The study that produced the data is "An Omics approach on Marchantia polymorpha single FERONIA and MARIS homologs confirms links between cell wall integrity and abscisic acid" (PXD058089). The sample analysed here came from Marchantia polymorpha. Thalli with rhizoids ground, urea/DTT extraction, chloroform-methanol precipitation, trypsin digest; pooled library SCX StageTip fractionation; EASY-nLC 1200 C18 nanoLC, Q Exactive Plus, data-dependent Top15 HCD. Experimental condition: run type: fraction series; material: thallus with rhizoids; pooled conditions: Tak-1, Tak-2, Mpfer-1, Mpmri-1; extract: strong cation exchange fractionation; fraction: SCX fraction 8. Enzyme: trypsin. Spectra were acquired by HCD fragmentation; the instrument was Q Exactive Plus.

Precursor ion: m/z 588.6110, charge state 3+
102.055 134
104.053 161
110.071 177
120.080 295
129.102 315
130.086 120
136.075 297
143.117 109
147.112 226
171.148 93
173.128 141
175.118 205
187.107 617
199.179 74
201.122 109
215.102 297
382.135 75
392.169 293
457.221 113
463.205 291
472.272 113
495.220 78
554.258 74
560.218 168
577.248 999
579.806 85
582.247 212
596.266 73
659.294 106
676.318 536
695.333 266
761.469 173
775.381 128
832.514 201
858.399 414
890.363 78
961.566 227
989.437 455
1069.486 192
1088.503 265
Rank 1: VTDEHIYMVVNAGC(cam)R
Confidence: near certain
Lower-ranked matches: none
Mods: carbamidomethylation on C14 | Monoisotopic mass: 1762.8131 Da | Precursor mass error: -1.1 ppm | Intensity explained: 64% | Organism: Marchantia polymorpha
Peak identities:
175.118 → y1
392.169 → y3
463.205 → y4
577.248 → y5
676.318 → y6
775.381 → y7
1069.486 → y9
201.122 → b2
582.247 → b5
695.333 → b6
858.399 → b7
989.437 → b8
495.220 → b8^2
1088.503 → b9
560.218 → y5-NH3
659.294 → y6-NH3
173.128 → a2
554.258 → a5
382.135 → internal DEH
102.055 → Imm-E
104.053 → Imm-M
110.071 → Imm-H
136.075 → Imm-Y